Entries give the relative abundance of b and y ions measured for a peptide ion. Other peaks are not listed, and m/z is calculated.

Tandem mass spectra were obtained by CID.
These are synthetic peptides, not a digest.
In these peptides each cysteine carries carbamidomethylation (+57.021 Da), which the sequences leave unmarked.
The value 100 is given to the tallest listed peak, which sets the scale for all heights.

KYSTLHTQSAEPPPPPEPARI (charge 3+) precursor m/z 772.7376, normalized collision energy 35
228.650	1% <y4++>
240.626	1% <b4++>
288.203	1% <y2>
292.166	1% <b2>
293.171	1% <y5++>
297.168	1% <b5++>
341.698	2% <y6++>
359.240	1% <y3>
379.198	1% <b3>
390.224	9% <y7++>
416.222	1% <b7++>
438.751	29% <y8++>
456.293	6% <y4>
480.245	1% <b4>
480.251	1% <b8++>
487.277	18% <y9++>
523.767	1% <b9++>
535.803	100% <y10++>
559.285	4% <b10++>
585.336	1% <y5>
593.329	2% <b5>
600.325	2% <y11++>
623.807	31% <b11++>
672.333	14% <b12++>
679.359	1% <y13++>
682.388	8% <y6>
720.859	7% <b13++>
730.388	3% <b6>
743.388	1% <y14++>
779.441	9% <y7>
793.912	1% <y15++>
817.912	2% <b15++>
831.436	1% <b7>
862.442	3% <y16++>
866.439	1% <b16++>
876.494	19% <y8>
918.984	1% <y17++>
930.960	3% <b17++>
959.495	1% <b8>
969.508	1% <y18++>
973.547	15% <y9>
979.486	1% <b18++>
1013.024	2% <y19++>
1046.526	1% <b9>
1070.599	18% <y10>
1094.555	5% <y20++>
1117.564	4% <b10>
1199.642	1% <y11>
1246.606	62% <b11>
1270.679	1% <y12>
1343.659	3% <b12>
1357.711	1% <y13>
1440.712	1% <b13>
1485.770	1% <y14>
1537.765	1% <b14>
1586.817	1% <y15>

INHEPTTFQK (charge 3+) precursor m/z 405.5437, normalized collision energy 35
138.089	1% <y2++>
147.113	5% <y1>
183.100	2% <b3++>
211.624	5% <y3++>
228.134	9% <b2>
247.622	8% <b4++>
262.147	16% <y4++>
275.171	6% <y2>
296.148	11% <b5++>
346.672	56% <b6++>
361.198	36% <y6++>
365.193	9% <b3>
397.196	5% <b7++>
422.240	40% <y3>
470.730	4% <b8++>
494.236	31% <b4>
494.248	31% <y8++>
523.287	87% <y4>
534.759	12% <b9++>
551.270	100% <y9++>
591.289	2% <b5>
624.335	10% <y5>
692.336	6% <b6>
721.388	6% <y6>
793.384	1% <b7>
850.430	1% <y7>
940.452	1% <b8>

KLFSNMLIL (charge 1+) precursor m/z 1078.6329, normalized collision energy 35
358.270	1% <y3>
389.255	1% <b3>
476.287	1% <b4>
489.311	1% <y4>
590.330	2% <b5>
603.353	1% <y5>
690.385	1% <y6>
721.370	8% <b6>
834.454	35% <b7>
837.454	1% <y7>
947.538	100% <b8>
950.538	1% <y8>

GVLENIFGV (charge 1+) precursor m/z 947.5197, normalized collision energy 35
270.181	1% <b3>
322.176	5% <y3>
399.224	2% <b4>
435.260	3% <y4>
513.267	10% <b5>
549.303	10% <y5>
626.351	100% <b6>
678.346	8% <y6>
773.419	79% <b7>
791.430	23% <y7>
830.441	38% <b8>
890.498	1% <y8>

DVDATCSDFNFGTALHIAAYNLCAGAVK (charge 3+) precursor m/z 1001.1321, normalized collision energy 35
303.157	1% <y6++>
317.218	1% <y3>
330.130	3% <b3>
359.699	1% <y7++>
374.240	2% <y4>
401.167	4% <b4>
445.277	2% <y5>
498.253	1% <y9++>
502.214	6% <b5>
569.290	2% <y11++>
605.308	2% <y6>
662.245	3% <b6>
694.361	7% <y13++>
718.392	4% <y7>
749.277	2% <b7>
750.903	2% <y14++>
786.422	8% <y15++>
832.435	5% <y8>
836.946	6% <y16++>
864.304	7% <b8>
865.456	23% <y17++>
876.370	8% <b16++>
932.912	3% <b17++>
938.991	11% <y18++>
968.431	13% <b18++>
995.498	2% <y9>
996.012	1% <y19++>
1003.949	1% <b19++>
1011.372	2% <b9>
1066.535	8% <y10>
1069.546	22% <y20++>
1085.481	6% <b20++>
1125.415	4% <b10>
1127.060	28% <y21++>
1137.572	11% <y11>
1142.502	3% <b21++>
1170.576	24% <y22++>
1199.044	8% <b22++>
1250.591	100% <y23++>
1250.656	100% <y12>
1272.484	5% <b11>
1279.060	3% <b23++>
1301.115	50% <y24++>
1314.578	4% <b24++>
1329.505	2% <b12>
1336.633	6% <y25++>
1343.089	1% <b25++>
1378.608	3% <b26++>
1387.715	5% <y13>
1394.147	17% <y26++>
1430.553	1% <b13>
1500.799	1% <y14>
1501.590	1% <b14>
1571.836	1% <y15>
1614.674	2% <b15>
1729.905	1% <y17>
1864.817	1% <b17>
1876.974	1% <y18>

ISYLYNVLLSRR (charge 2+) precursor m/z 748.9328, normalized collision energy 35
331.220	6% <y2>
364.187	40% <b3>
372.248	3% <y6++>
418.252	14% <y3>
429.269	8% <y7++>
477.271	14% <b4>
510.801	22% <y8++>
531.336	20% <y4>
567.343	31% <y9++>
640.334	16% <b5>
644.420	34% <y5>
648.875	80% <y10++>
661.877	1% <b11++>
692.391	70% <y11++>
743.489	3% <y6>
754.377	4% <b6>
853.445	23% <b7>
857.532	28% <y7>
966.529	12% <b8>
1020.595	29% <y8>
1079.614	6% <b9>
1133.679	7% <y9>
1166.646	1% <b10>
1296.742	6% <y10>
1322.747	100% <b11>
1383.774	2% <y11>

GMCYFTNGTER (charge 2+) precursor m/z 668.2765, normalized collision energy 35
189.069	1% <b2>
304.162	6% <y2>
339.164	1% <y6++>
349.100	21% <b3>
405.209	7% <y3>
412.698	1% <y7++>
462.231	23% <y4>
512.163	10% <b4>
574.245	98% <y9++>
576.274	28% <y5>
639.766	2% <y10++>
659.232	100% <b5>
677.321	49% <y6>
760.279	14% <b6>
824.390	57% <y7>
874.322	6% <b7>
931.344	2% <b8>
987.453	48% <y8>
1032.391	2% <b9>
1147.484	8% <y9>
1161.434	3% <b10>

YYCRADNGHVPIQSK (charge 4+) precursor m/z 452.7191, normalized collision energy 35
147.113	2% <y1>
234.145	1% <y2>
238.147	1% <y4++>
270.161	1% <y7+++>
286.674	29% <y5++>
289.168	1% <y8+++>
322.136	2% <b4++>
327.134	8% <b2>
327.182	8% <y9+++>
336.208	3% <y6++>
357.655	4% <b5++>
362.203	2% <y3>
365.524	1% <y10+++>
379.823	13% <b9+++>
389.204	1% <y11+++>
404.737	3% <y7++>
412.845	26% <b10+++>
415.169	4% <b6++>
441.237	12% <y12+++>
445.196	2% <b11+++>
472.190	1% <b7++>
475.287	4% <y4>
482.891	2% <b12+++>
487.165	1% <b3>
490.270	5% <y9++>
494.581	100% <y13+++>
500.701	1% <b8++>
525.577	1% <b13+++>
548.935	58% <y14+++>
554.588	2% <b14+++>
569.230	62% <b9++>
572.340	41% <y5>
583.302	2% <y11++>
618.764	11% <b10++>
643.266	1% <b4>
661.352	1% <y12++>
667.291	1% <b11++>
671.409	2% <y6>
714.303	1% <b5>
723.833	1% <b12++>
787.862	1% <b13++>
808.468	1% <y7>
829.330	1% <b6>
865.489	1% <y8>
943.373	1% <b7>
1000.394	1% <b8>
1137.453	1% <b9>

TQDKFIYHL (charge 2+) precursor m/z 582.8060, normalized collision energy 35
230.114	11% <b2>
269.161	14% <y2>
345.140	8% <b3>
367.198	3% <b6++>
432.224	19% <y3>
468.253	8% <y7++>
473.235	1% <b4>
517.259	100% <b8++>
532.282	7% <y8++>
545.308	9% <y4>
620.304	3% <b5>
692.377	12% <y5>
733.388	9% <b6>
820.472	8% <y6>
896.451	20% <b7>
935.499	28% <y7>
1033.510	2% <b8>
1063.557	1% <y8>

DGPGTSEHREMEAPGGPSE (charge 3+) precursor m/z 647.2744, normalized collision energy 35
235.092	1% <y2>
270.108	1% <b3>
327.130	1% <b4>
332.145	9% <y3>
389.167	3% <y4>
428.178	1% <b5>
446.188	1% <y5>
469.210	1% <b9++>
515.210	1% <b6>
533.731	1% <b10++>
543.241	26% <y6>
580.256	1% <y11++>
599.251	3% <b11++>
614.278	5% <y7>
663.773	10% <b12++>
699.291	75% <b13++>
713.307	1% <y13++>
743.321	1% <y8>
747.818	6% <b14++>
756.823	1% <y14++>
776.328	11% <b15++>
781.311	1% <b8>
804.839	100% <b16++>
807.347	2% <y15++>
835.857	1% <y16++>
853.365	6% <b17++>
874.361	1% <y9>
884.384	2% <y17++>
896.881	71% <b18++>
912.894	2% <y18++>
937.412	1% <b9>
1003.404	1% <y10>
1066.455	1% <b10>
1197.495	1% <b11>
1326.538	1% <b12>
1397.575	1% <b13>